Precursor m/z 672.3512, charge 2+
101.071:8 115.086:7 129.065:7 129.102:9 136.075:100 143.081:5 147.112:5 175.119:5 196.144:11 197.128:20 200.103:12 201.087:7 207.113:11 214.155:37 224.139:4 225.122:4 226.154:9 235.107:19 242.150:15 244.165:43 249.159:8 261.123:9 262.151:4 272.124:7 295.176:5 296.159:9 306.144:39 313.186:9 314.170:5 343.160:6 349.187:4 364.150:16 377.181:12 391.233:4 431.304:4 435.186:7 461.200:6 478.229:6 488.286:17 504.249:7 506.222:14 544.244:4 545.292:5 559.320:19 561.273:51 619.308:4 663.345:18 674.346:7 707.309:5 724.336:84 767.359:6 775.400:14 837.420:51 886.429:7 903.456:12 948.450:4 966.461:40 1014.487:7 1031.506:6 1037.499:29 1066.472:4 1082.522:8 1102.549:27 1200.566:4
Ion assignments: 244.165 [y2], 214.155 [a2], 1102.549 [y10], 559.320 [y5], 663.345 [p-H2O^2], 488.286 [y4], 242.150 [b2], 775.400 [y7], 903.456 [y8], 129.102 [y1-H2O], 296.159 [b3-NH3], 313.186 [b3], 226.154 [y2-H2O], 101.071 [a1], 1082.522 [b10-H2O], 674.346 [y6], 1014.487 [y9-NH3], 886.429 [y8-NH3], 1031.506 [y9], 767.359 [b7-H2O], 147.112 [y1], 295.176 [b3-H2O], 224.139 [b2-H2O], 391.233 [y3], 225.122 [b2-NH3]
Top hit: QIAQQTDAPFPK, 99%
Elemental formula: C60H94N16O19
Monoisotopic mass: 1342.6881 Da
Mass error: -0.2 ppm
Explained intensity: 33%
Cleavages seen: 10 of 11
Neutral mass: 1342.688 Da

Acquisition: Species: Maribacter sp. MAR_2009_72. Experimental condition: strain: MAR_2009_72 (DSM 29384); material: cells; medium: HaHa_100V with 0.3 g/L casamino acids; treatment: galactose; dose: 2 g/L; time: harvest at OD600 0.25. Digestion enzyme: trypsin. The mass spectrometer used was Q Exactive HF, with HCD as the fragmentation method.